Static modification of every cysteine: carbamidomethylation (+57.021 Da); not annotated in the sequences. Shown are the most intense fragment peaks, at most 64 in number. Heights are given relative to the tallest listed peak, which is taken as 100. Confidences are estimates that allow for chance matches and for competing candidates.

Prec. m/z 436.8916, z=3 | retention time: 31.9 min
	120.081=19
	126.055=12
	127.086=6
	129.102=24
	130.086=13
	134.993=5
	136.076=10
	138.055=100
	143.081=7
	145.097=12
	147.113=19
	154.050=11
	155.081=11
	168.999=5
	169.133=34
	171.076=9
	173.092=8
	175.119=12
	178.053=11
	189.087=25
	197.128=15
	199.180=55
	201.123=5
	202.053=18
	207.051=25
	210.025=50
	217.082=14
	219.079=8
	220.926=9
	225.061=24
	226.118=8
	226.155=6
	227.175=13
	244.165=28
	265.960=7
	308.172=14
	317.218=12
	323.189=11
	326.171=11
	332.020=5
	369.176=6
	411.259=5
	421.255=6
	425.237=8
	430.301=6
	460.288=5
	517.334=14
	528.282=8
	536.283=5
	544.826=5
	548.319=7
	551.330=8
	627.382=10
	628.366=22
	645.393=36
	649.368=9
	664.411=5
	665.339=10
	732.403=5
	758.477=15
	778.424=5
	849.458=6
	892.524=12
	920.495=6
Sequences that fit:
1. SEATAAIHSFFK	0.90
Monoisotopic mass: 1307.6510 Da
Mass error: +1.5 ppm
Cleavages seen: 7 of 11
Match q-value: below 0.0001
Source protein: Asparaginyl-tRNA synthetase (NARS2, Q96I59)
Position in protein: 160-171
Neutral mass: 1307.653 Da
Residues whose order the peaks leave open: S1-E2, A3-T4, S9-F11
Fragment ions:
147.113: y1
528.282: y4
665.339: y5
778.424: y6
849.458: y7
425.237: y7++
920.495: y8
217.082: b2
129.102: y1-H2O
130.086: y1-NH3
189.087: a2
120.081: imm(F)
Probable second peptide in the scan: LLQSLGLK (2+, m/z 436.28): b2 227.175, y3 317.218, y4 430.301, y5 517.334, y6 645.393, y7 758.477

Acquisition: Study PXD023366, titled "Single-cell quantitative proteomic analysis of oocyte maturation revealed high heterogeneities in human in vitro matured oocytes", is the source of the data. The origin of the sample is Homo sapiens. The sample: material: oocyte (single cell); time: metaphase II; treatment: in vitro maturation. The proteins had been digested by trypsin. Instrument and fragmentation method: Q Exactive HF, HCD.